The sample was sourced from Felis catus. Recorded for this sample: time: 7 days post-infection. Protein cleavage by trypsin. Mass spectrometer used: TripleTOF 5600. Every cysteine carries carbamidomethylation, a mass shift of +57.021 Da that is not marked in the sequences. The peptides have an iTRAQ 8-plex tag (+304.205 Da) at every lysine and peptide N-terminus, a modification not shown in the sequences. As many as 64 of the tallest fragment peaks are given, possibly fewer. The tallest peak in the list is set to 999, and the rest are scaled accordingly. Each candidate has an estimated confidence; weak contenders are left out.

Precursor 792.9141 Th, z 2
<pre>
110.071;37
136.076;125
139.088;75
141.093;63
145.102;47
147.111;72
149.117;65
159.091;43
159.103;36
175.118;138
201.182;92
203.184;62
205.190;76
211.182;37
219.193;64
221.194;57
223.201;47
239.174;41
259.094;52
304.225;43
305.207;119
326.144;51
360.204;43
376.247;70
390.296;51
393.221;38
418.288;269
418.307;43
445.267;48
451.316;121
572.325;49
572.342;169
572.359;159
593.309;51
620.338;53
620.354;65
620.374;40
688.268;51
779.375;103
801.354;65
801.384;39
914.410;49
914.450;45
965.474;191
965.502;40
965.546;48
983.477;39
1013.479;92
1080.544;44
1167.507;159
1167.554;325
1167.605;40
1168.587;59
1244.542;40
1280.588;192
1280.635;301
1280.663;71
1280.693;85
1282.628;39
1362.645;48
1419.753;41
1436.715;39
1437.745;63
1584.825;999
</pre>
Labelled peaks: y1 = 175.118 | y3 = 360.204 | a1 = 390.296 | y5 = 572.359 | b3 = 620.354 | y7-NH3 = 801.384 | y8 = 965.474 | b6 = 1013.479 | y10 = 1167.554 | precursor = 1584.825
Possible sequences: {"ISDFMDVIGQR": "99%"}
PTMs: only the fixed ones | Formula: C62[13C]7H113N18[15N]O21S | Calculated mass: 1583.8284 Da | Error: -9.3 ppm | Cleavages seen: 5 of 10 | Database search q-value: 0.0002 | Taxon: Felis catus | Precursor neutral mass: 1583.814 Da | Residues whose order the peaks leave open: S2-D3, F4-D6, V7-I8, G9-Q10